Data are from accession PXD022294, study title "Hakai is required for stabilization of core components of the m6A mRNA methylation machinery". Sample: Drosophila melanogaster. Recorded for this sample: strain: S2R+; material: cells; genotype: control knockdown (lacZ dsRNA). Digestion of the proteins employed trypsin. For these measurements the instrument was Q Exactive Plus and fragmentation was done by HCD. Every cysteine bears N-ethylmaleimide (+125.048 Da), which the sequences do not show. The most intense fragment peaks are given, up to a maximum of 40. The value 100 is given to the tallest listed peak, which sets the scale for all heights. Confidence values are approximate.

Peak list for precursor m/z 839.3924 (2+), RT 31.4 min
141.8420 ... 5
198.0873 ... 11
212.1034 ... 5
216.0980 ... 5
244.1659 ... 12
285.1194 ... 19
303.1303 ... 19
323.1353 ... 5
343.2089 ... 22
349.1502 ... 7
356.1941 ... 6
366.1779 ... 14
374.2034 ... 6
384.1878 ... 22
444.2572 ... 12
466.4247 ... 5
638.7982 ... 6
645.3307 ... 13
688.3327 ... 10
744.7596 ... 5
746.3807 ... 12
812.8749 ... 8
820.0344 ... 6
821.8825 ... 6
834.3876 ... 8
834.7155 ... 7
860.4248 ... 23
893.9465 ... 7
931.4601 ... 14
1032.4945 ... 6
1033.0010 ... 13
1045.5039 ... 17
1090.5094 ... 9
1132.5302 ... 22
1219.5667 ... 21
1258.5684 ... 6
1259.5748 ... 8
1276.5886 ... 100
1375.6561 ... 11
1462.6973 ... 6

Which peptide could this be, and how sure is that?
1. GSASVGSSNANTSNTPAR (prob. 99%)

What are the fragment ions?
343.2089 [y3]; 444.2572 [y4]; 645.3307 [y6]; 746.3807 [y7]; 860.4248 [y8]; 931.4601 [y9]; 1045.5039 [y10]; 1132.5302 [y11]; 1219.5667 [y12]; 1276.5886 [y13]; 638.7982 [y13(2+)]; 1375.6561 [y14]; 688.3327 [y14(2+)]; 1462.6973 [y15]; 216.0980 [b3]; 303.1303 [b4]; 1258.5684 [y13-18]; 198.0873 [b3-18]; 285.1194 [b4-18]; 384.1878 [b5-18]; 1259.5748 [y13-18 13C]

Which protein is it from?
Transcription factor kayak, isoforms A/B/F (kay, P21525), residues 383 to 400 (shared; other genes: 1).

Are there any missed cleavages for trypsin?
It has none.

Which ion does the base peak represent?
What appears at m/z 1276.5886 is y13, namely the last 13 residues (GSSNANTSNTPAR), charge 1+.

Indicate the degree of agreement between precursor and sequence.
Calculation gives m/z 839.3930, hence an error of -0.7 ppm.